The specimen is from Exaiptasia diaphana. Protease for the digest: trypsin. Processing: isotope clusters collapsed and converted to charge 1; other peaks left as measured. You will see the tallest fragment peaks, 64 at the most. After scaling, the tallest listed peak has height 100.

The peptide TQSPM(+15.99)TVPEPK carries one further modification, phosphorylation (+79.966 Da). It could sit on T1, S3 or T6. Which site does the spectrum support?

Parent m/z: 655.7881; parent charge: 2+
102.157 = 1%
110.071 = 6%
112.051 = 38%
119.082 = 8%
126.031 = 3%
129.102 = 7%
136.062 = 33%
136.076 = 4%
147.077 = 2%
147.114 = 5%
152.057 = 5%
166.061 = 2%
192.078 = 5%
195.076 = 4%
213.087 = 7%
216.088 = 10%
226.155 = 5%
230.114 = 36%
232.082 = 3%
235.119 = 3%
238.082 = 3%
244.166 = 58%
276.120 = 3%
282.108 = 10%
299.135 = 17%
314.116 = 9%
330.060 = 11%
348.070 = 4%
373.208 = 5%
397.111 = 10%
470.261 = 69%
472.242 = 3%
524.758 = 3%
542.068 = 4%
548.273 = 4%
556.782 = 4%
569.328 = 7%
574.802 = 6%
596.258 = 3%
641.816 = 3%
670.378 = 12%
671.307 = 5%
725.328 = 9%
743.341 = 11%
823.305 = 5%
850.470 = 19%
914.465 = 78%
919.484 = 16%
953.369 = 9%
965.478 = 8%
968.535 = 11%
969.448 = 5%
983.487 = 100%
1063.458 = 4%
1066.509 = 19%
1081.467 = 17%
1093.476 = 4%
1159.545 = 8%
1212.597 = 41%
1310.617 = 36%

Checked against b2 at 230.114 and y9 at 1081.467: S3 fits, no fit for T1. The modification must be on S3, not on T6, to fit b3 at 397.111, y6 at 670.378 and y8 at 914.465. site: S3 | peptide: TQS(+79.97)PM(+15.99)TVPEPK.

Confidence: confident, 99%
Peak annotations: 129.10 is y1-H2O | 147.11 is y1 | 213.09 is b2-NH3 | 226.16 is y2-H2O | 230.11 is b2 | 244.17 is y2 | 299.14 is b3-H3PO4 | 373.21 is y3 | 397.11 is b3 | 470.26 is y4 | 569.33 is y5 | 596.26 is y10-H2O 2+ | 670.38 is y6 | 671.31 is PM(+15.99)TVPE internal | 743.34 is b7-H3PO4 | 823.31 is b7-H2O | 850.47 is y8-CH4SO | 914.47 is y8 | 983.49 is y9-H3PO4 | 1063.46 is y9-H2O | 1081.47 is y9